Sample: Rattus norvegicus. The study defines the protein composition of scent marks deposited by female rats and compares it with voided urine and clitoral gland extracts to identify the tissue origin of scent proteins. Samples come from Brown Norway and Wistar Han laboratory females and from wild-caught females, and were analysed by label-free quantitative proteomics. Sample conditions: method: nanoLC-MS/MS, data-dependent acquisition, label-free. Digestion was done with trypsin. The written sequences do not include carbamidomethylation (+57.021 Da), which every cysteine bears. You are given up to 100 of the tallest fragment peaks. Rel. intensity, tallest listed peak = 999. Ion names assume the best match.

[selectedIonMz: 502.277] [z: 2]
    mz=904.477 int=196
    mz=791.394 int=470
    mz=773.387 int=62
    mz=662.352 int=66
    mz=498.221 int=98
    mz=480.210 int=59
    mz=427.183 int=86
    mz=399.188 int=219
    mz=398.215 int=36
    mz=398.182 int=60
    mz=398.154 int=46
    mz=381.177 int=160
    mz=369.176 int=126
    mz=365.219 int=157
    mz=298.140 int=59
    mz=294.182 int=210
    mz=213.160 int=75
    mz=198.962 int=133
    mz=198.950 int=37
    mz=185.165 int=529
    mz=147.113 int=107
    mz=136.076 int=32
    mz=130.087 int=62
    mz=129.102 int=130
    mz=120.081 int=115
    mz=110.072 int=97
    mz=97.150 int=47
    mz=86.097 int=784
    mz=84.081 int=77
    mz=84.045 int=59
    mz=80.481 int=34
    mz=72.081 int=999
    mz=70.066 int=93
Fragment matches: 147.11 y1 +K, 294.18 y2 +F, 365.22 y3 +A, 662.35 y6 +N[-17.0265]SL, 791.39 y7 +E, 904.48 y8 +L, 213.16 b2 +VL, 129.10 y1-H2O, 130.09 y1-NH3, 773.39 y7-H2O, 185.17 a2, 298.14 internal N[-17.0265]SL, 369.18 internal N[-17.0265]SLA, 427.18 internal LEN[-17.0265]S, 72.08 immonium V, 84.05 immonium E-H2O, 84.08 immonium K-NH3, 86.10 immonium L/I, 120.08 immonium F
Shortlist:
1) VLEN[-17.0265]SLAFK - favoured
Measured neutral mass: 1002.539 Da